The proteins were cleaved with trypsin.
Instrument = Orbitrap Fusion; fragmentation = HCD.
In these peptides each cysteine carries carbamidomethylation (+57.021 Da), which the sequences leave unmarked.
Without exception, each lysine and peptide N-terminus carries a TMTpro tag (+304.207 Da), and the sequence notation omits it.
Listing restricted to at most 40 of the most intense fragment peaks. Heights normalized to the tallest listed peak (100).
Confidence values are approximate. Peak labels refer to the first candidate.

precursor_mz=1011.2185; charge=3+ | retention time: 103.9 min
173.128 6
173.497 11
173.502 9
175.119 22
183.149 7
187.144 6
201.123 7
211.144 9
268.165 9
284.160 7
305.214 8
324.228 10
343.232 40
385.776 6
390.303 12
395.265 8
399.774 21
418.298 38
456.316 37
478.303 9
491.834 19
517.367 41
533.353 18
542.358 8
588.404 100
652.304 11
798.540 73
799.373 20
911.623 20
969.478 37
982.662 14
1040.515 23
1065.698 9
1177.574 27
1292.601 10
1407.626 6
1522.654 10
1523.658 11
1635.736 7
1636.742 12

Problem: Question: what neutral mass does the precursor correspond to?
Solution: Neutral mass: 3030.634 Da; formula: (m/z − 1.00728) × 3.

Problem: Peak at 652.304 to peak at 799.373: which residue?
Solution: The residue matching the gap of 147.069 is phenylalanine (F), residue mass 147.068.

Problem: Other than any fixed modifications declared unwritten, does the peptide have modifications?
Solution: None to report.

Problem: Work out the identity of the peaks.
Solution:
  175.119 y1 +R
  652.304 y5
  799.373 y6 +F
  969.478 y8 +GI
  1040.515 y9 +A
  1177.574 y10 +H
  1292.601 y11 +D
  1407.626 y12 +D
  1522.654 y13 +D
  1635.736 y14 +L
  418.298 b1 +L
  517.367 b2 +V
  588.404 b3 +A
  798.540 b5 +PL
  911.623 b6 +L
  982.662 b7 +A
  1065.698 b8-H2O
  390.303 a1
  173.128 TV-CO internal
  183.149 PL-CO internal
  201.123 TV internal
  211.144 PL internal
  268.165 VAP internal
  324.228 PLL internal
  395.265 APLL internal
  305.214 cleaved tag
  1523.658 y13 M+1
  1636.742 y14 M+1

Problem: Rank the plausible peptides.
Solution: LVAPLLATVTILDDDHAGIFSFQDR
Estimated confidence: 99%

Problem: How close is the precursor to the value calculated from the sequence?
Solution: Theoretical m/z 1011.2190; mass error -0.5 ppm.

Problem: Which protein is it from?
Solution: Sodium/calcium exchanger 2 (Slc8a2, P48768), residues 506 to 530.

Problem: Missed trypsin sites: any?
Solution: None.